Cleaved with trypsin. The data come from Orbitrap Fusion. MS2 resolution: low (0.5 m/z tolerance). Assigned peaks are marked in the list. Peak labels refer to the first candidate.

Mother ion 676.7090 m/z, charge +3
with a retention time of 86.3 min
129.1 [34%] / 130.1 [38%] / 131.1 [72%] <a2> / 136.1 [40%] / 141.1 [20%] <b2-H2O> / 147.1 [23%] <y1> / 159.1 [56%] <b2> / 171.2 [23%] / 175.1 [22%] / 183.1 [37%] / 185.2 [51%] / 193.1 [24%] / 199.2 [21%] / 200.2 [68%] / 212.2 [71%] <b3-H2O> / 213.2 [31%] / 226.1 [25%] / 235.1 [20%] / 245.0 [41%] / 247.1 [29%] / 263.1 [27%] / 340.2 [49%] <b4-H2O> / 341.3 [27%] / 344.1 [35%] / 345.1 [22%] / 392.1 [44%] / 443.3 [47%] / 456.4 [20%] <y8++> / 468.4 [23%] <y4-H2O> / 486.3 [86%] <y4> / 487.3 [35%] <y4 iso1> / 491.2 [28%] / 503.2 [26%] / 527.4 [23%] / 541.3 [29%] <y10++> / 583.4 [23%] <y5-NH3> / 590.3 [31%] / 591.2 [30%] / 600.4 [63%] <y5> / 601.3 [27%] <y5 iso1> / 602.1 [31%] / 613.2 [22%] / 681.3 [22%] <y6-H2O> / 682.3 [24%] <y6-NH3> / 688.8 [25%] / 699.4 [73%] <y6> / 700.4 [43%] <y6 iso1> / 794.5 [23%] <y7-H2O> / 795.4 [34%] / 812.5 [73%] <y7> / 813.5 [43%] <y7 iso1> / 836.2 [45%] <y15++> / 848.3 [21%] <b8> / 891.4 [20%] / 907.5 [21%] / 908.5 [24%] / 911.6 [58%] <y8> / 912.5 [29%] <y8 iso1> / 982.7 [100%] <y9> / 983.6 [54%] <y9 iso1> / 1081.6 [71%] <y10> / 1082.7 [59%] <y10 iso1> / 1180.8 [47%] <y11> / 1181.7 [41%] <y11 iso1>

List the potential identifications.
ASAQFDEVVVAVLVNPNKK - confident